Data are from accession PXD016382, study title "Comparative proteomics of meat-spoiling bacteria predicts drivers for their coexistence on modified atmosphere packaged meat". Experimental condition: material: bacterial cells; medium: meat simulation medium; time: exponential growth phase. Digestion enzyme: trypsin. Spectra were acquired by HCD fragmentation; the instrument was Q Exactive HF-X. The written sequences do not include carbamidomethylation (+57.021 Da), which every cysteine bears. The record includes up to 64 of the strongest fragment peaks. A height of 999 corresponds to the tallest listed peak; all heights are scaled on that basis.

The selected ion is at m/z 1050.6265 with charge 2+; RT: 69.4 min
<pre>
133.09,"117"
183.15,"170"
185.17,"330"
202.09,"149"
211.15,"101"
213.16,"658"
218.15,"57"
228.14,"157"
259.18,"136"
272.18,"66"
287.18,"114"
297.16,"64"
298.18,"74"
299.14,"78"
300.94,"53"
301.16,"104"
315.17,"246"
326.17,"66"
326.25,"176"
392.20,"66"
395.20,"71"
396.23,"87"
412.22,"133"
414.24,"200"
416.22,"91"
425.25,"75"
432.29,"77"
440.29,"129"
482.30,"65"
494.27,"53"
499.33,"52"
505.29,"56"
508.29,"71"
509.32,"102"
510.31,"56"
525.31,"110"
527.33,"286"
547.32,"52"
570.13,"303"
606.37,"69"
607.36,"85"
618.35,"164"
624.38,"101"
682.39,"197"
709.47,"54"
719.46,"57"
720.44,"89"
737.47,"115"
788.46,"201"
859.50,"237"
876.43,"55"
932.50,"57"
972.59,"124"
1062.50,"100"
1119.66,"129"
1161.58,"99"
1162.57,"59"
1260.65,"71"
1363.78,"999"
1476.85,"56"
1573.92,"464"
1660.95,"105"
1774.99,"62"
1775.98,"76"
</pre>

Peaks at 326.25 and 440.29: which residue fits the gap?
Gap: 114.04 | Match: asparagine (N) | Residue mass: 114.04

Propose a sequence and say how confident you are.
{"VIINSPIPFFIAGIADTLAK": "99%"}

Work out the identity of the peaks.
218.15 -> y2; 432.29 -> y4; 547.32 -> y5; 618.35 -> y6; 788.46 -> y8; 859.50 -> y9; 972.59 -> y10; 1119.66 -> y11; 1363.78 -> y13; 682.39 -> y13^2; 1573.92 -> y15; 1660.95 -> y16; 1774.99 -> y17; 213.16 -> b2; 326.25 -> b3; 440.29 -> b4; 527.33 -> b5; 624.38 -> b6; 737.47 -> b7; 509.32 -> b5-H2O; 606.37 -> b6-H2O; 607.36 -> b6-NH3; 719.46 -> b7-H2O; 720.44 -> b7-NH3; 185.17 -> a2; 499.33 -> a5; 709.47 -> a7; 183.15 -> int. PI-CO; 202.09 -> int. NS; 211.15 -> int. PI; 228.14 -> int. IN; 297.16 -> int. INS-H2O; 298.18 -> int. SPI; 299.14 -> int. NSP; 315.17 -> int. INS; 392.20 -> int. PFF; 412.22 -> int. INSP

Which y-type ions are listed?
y2, y4, y5, y6, y8, y9, y10, y11, y13, y15, y16 and y17.

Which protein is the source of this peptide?
Oxidoreductase (CNY62_09315, A0A1D2LFT8, Brochothrix thermosphacta), residues 158 to 177; the same sequence is also encoded elsewhere (other genes: 1).

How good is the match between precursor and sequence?
By calculation the m/z is 1050.6088, which means an error of +16.8 ppm.